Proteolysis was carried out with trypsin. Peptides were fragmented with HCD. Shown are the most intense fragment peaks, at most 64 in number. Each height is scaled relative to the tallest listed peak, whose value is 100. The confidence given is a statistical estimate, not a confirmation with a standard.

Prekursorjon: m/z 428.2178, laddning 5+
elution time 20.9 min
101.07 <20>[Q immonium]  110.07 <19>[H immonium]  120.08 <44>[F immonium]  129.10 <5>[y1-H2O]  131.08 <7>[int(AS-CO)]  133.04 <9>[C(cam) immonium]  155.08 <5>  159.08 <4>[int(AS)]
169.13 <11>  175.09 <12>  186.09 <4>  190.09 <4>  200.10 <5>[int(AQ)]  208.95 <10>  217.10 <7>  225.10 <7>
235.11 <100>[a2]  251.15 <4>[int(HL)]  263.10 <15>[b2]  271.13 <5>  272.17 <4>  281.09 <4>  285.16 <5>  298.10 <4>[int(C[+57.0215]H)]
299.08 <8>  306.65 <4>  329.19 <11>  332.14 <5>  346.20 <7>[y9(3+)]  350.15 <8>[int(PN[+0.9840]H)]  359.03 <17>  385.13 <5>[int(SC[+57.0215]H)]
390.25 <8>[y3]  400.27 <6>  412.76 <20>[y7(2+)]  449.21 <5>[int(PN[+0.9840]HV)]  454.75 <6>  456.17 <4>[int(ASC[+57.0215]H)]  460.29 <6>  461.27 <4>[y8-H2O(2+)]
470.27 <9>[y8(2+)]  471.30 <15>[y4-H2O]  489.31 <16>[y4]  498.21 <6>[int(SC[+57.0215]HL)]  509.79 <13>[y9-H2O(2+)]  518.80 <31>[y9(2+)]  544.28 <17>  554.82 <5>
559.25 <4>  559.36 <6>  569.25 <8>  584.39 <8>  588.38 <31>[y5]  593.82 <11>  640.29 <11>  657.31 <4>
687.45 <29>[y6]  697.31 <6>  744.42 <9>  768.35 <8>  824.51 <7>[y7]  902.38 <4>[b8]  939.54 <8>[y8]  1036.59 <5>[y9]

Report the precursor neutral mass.
The m/z less the proton mass (1.00728), all multiplied by 5, is 2136.053 Da.

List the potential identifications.
DFASC[+57.0215]HLAQAPN[+0.9840]HVVVSRK
Assignment confidence: 0.99
Other contenders: none found

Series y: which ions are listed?
y3, y4, y5, y6, y7, y8 and y9.

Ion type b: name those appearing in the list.
b2 and b8.